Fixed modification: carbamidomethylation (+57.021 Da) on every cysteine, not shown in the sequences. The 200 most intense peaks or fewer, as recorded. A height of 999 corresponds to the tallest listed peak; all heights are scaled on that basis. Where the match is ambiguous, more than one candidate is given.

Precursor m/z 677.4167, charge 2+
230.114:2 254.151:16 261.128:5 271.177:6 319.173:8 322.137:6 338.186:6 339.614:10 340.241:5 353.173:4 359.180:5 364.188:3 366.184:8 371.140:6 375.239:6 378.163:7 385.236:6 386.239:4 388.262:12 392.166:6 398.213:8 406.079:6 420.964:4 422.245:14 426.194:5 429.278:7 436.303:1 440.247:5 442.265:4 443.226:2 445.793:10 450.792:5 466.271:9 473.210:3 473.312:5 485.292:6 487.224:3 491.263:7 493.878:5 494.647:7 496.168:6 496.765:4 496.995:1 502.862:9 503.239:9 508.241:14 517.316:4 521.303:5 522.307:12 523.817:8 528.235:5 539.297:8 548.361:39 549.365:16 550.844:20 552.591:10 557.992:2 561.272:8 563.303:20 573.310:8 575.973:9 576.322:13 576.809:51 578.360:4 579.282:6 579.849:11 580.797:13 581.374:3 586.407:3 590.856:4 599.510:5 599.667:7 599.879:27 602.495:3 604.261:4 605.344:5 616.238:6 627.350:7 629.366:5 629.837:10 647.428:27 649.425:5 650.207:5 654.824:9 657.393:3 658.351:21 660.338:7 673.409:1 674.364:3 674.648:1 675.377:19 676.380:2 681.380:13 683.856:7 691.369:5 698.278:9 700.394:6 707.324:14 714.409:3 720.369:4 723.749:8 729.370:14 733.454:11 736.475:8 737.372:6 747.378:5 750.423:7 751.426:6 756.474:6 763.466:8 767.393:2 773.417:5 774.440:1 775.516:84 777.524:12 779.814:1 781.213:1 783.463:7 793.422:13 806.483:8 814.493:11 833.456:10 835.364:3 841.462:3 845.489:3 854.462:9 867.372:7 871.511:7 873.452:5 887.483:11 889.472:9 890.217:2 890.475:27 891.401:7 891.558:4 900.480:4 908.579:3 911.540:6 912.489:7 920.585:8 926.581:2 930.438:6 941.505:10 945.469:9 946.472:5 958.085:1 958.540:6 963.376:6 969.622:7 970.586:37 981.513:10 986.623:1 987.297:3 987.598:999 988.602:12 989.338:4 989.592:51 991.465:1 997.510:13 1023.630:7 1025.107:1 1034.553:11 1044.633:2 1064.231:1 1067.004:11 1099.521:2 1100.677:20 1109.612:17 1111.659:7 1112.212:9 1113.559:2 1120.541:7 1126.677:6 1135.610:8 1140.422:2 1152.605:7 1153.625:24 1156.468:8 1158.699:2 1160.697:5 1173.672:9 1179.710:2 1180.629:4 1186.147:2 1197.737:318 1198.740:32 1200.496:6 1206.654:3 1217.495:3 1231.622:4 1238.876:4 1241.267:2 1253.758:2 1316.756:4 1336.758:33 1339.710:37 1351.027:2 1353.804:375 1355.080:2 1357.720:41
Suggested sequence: GVPIPN[+0.9840]KVIFIR (0.98)
Modified residues: deamidation on N6
Intensity explained: 49%
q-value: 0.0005
Organism: Homo sapiens
Precursor neutral mass: 1352.819 Da
Order taken from the database: G1-V2, P5-N6, I9-I11
Peak assignments:
- y8, 987.598
- y10, 1197.737
- y6, 775.516
- y4, 548.361
- y8-NH3, 970.586
- y10 M+1, 1198.740
- y5, 647.428
- y9, 1100.677
- y9^2+, 550.844
- y4 M+1, 549.365
- b3, 254.151
- y6^2+, 388.262
- y8 M+1, 988.602
- b8, 806.483
- y2-NH3, 271.177
- internal VIFI, 473.312
- internal PN[+0.9840]KV, 440.247
- y10-NH3^2+, 590.856
- b11, 1179.710

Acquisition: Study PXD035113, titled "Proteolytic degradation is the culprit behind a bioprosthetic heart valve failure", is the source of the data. Source species: Homo sapiens. The study asks which factors drive structural valve deterioration of bioprosthetic heart valves fixed with ethylene glycol diglycidyl ether (EGDE) instead of glutaraldehyde. Proteomes of EGDE-treated bioprosthetic valves explanted because of structural valve deterioration were compared with native aortic valves excised for calcific aortic valve disease. Protease: trypsin. Instrument: maXis.